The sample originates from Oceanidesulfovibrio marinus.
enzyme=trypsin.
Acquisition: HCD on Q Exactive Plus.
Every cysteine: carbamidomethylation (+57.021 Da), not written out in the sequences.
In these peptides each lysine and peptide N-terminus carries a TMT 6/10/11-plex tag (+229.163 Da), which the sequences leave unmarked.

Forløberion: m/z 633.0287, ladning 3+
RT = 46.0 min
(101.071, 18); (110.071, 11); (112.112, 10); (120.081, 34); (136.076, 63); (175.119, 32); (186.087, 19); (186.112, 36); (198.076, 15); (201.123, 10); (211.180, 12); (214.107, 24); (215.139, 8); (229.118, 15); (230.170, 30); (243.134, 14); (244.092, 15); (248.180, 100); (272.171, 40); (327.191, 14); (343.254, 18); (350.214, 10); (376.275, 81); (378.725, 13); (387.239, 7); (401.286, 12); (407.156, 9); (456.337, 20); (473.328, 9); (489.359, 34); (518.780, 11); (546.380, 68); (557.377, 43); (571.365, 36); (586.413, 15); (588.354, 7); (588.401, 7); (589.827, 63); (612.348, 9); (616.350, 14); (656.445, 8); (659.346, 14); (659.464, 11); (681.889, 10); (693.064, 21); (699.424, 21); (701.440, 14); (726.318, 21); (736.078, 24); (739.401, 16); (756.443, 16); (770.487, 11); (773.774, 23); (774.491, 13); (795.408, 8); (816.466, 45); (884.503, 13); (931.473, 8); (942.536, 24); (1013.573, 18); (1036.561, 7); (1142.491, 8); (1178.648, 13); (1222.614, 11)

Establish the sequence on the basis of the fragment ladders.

The neutral mass is 1896.064 Da for the 3+ precursor at m/z 633.0287.

From a start of water plus a proton (19.018), the y ions read from the C-terminal end:
y1 175.119: +156.101 = R
y3 401.286: +226.167 = a mass that would fit L/I + L/I
y(n) 557.377: +156.091 = a gap that could be R, or G + V
y(n) 656.445: +99.068 = V
y(n) 770.487: +114.042 = N
y(n) 942.536: +172.049 = a gap that could be D + G
y(n) 1013.573: +71.037 = A
The gap from the last y ion to the whole peptide (MH+) is 883.50, which corresponds to unidentified residues

b ladder, read from the N-terminal end, beginning with a proton (1.007):
b1 343.254: +342.247 = L/I with the terminal +229.16
b2 456.337: +113.083 = L/I
b3 571.365: +115.028 = D
b4 699.424: +128.059 = Q
b5 756.443: +57.019 = G
b6 884.503: +128.060 = Q

Reading, N- to C-terminus: LLDQGQA(172.049 Da)NV(156.091 Da)(226.167 Da)R (unresolved stretches are given as masses). Any L could be I.

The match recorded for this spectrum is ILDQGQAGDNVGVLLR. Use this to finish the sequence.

172.049 Da is GD, whose residues add up to 172.048.
156.091 Da is GV, whose residues add up to 156.090.
226.167 Da is LL, whose residues add up to 226.168.
Its calculated mass is 1896.063 Da, and the precursor gives 1896.064.

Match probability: 99%
Fragment annotation: {"Imm-Q": 101.071, "y1": 175.119, "cleaved tag": 230.170, "b1": 343.254, "y3": 401.286, "b2": 456.337, "y5": 557.377, "b3": 571.365, "y6": 656.445, "b4": 699.424, "b5": 756.443, "y7": 770.487, "b6": 884.503, "y9": 942.536, "y10": 1013.573}